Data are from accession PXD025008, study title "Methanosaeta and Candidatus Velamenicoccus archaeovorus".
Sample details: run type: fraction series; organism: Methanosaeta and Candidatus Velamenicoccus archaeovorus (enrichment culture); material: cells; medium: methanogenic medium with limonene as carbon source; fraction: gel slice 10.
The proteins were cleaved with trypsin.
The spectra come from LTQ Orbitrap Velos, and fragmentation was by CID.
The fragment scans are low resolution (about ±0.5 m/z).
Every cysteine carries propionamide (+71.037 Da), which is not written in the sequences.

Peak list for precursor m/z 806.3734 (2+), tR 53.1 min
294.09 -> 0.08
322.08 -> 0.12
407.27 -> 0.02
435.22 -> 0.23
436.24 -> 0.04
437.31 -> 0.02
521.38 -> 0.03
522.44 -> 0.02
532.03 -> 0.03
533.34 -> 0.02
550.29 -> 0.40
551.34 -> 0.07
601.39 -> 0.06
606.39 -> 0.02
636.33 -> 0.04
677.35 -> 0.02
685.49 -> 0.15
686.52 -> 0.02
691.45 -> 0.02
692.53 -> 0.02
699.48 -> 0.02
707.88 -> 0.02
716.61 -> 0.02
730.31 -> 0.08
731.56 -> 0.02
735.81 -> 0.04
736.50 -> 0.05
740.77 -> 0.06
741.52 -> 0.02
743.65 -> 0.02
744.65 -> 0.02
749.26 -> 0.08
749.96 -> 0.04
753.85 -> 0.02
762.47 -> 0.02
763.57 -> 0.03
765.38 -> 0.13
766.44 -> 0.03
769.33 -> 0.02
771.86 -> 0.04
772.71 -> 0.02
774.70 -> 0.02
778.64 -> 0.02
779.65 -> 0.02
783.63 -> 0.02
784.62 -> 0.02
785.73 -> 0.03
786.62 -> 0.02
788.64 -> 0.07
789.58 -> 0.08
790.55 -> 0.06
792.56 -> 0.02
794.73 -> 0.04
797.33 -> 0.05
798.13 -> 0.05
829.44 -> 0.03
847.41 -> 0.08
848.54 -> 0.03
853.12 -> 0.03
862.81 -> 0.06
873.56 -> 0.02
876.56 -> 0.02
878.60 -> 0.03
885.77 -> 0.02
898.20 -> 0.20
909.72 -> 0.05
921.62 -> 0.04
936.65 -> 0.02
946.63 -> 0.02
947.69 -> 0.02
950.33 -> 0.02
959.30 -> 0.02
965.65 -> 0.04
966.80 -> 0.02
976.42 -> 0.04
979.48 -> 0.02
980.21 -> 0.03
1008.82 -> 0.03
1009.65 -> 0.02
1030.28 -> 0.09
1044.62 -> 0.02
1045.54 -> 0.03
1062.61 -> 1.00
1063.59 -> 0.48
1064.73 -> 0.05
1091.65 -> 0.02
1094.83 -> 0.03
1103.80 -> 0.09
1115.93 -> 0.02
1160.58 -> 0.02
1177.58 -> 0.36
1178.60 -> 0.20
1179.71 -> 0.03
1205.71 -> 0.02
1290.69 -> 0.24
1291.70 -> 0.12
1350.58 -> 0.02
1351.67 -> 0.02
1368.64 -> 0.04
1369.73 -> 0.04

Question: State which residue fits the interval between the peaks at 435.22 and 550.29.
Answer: The gap comes to 115.07. The residue that fits is aspartate (D), residue mass 115.03.

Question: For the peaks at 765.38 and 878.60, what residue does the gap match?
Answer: The gap amounts to 113.22; the matching residue is leucine or isoleucine (L/I) at residue mass 113.08.

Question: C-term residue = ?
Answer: Lysine, i.e. K.

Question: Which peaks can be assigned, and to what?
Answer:
mz,ion
521.38,y4
636.33,y5 +D
765.38,y6 +E
878.60,y7 +I
1062.61,y9 +PS
1177.58,y10 +D
1290.69,y11 +L
322.08,b2 +CF
435.22,b3 +L
550.29,b4 +D
847.41,b7 +PSI
976.42,b8 +E
1091.65,b9 +D
1368.64,b11 +NY
1045.54,y9-NH3
829.44,b7-H2O
1351.67,b11-NH3
294.09,a2
436.24,b3 iso1
551.34,b4 iso1
766.44,y6 iso1
848.54,b7 iso1
1063.59,y9 iso1
1178.60,y10 iso1
1291.70,y11 iso1
1369.73,b11 iso1

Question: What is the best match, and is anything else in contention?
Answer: CFLDPSIEDNYPK
Posterior probability: 0.99